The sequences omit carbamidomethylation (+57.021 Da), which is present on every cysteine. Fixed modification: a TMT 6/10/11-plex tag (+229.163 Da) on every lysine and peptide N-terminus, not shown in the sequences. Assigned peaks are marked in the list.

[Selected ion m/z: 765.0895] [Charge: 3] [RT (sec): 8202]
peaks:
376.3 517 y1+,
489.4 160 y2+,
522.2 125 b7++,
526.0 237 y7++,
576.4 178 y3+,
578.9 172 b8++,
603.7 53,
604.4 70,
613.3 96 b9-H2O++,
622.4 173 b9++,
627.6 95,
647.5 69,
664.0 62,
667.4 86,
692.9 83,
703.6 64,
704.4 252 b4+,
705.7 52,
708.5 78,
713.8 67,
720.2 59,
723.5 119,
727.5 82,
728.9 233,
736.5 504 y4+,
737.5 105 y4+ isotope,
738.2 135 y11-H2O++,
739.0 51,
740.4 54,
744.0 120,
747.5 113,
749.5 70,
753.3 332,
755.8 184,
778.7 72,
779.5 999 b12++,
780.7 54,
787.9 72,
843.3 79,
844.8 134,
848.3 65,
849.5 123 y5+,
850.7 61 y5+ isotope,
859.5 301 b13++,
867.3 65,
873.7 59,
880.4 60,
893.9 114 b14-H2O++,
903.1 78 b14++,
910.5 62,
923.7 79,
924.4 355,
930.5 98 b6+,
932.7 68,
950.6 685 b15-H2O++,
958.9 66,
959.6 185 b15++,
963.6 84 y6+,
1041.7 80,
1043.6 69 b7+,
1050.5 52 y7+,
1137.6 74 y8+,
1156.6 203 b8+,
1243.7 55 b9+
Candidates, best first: {"IDM[Oxidation]VPELLSSNLCSLK": "99%"}
PTMs: oxidation on M3 | Explained intensity: 62% | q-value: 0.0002 | Protein's organism: Homo sapiens | Residues the ladder does not order: I1-V4, P5-E6

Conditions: Origin (species): Homo sapiens. Conditions of this sample: fraction: 2. Digest: trypsin. Instrument: Orbitrap Fusion Lumos (fragmentation by CID). Low-resolution MS/MS; allow 0.5 m/z on fragment masses.